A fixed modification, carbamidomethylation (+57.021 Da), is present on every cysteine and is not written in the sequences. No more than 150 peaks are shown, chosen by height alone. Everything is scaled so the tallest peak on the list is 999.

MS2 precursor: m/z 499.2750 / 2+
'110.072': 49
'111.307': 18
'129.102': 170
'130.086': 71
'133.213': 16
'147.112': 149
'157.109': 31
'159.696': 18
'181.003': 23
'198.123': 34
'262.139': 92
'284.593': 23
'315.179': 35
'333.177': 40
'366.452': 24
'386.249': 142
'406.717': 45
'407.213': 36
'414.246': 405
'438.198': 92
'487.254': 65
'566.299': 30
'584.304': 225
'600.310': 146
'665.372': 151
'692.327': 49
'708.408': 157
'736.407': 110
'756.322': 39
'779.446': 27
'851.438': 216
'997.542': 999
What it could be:
- RSAVPPGADK: near certain, 99%
Modifications: none
Molecular formula: C42H72N14O14
Mass error: +0.2 ppm
Explained intensity: 80%
Bond coverage: 6 of 9
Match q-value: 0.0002
Order not shown by the fragments: R1-A3, P6-G7
Annotation:
m/z 147.11: y1
m/z 262.14: y2
m/z 333.18: y3
m/z 487.25: y5
m/z 584.30: y6
m/z 315.18: b3
m/z 414.25: b4
m/z 665.37: b7
m/z 736.41: b8
m/z 851.44: b9
m/z 129.10: y1-H2O
m/z 130.09: y1-NH3
m/z 566.30: y6-H2O
m/z 386.25: a4
m/z 997.54: parent
m/z 438.20: int. PPGAD

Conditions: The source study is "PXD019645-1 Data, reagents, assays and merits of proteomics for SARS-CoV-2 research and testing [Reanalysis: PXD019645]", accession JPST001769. enzyme=trypsin. The mass spectrometer used for acquisition was Orbitrap Fusion Lumos.